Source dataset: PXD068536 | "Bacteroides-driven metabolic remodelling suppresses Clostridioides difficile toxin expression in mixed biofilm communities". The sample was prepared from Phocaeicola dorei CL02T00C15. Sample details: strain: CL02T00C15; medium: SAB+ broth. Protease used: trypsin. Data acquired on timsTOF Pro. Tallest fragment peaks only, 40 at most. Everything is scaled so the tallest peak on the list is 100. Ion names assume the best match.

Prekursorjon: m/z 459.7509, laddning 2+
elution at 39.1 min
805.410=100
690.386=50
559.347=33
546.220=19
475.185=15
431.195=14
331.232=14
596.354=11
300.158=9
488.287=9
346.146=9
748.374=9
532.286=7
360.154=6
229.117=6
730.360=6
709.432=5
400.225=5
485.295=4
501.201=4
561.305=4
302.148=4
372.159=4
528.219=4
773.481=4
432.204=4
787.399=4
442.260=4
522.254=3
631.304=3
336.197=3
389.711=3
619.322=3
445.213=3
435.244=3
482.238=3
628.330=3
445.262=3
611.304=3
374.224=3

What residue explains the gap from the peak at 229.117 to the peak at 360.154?
The peaks are 131.037 apart, matching methionine (M) with residue mass 131.040.

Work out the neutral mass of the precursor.
917.487 Da, from (m/z − 1.00728) × 2.

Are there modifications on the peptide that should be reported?
The answer is no.

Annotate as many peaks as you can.
y3 +ALK 331.232; y5 +VE 559.347; y6 +M 690.386; y7 +D 805.410; b2 +ID 229.117; b3 +M 360.154; y4-H2O 442.260; y7-H2O 787.399; internal-MVEA 431.195; internal-DMVE 475.185

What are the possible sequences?
IDMVEALK
Conf.: firm

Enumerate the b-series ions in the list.
b2 and b3.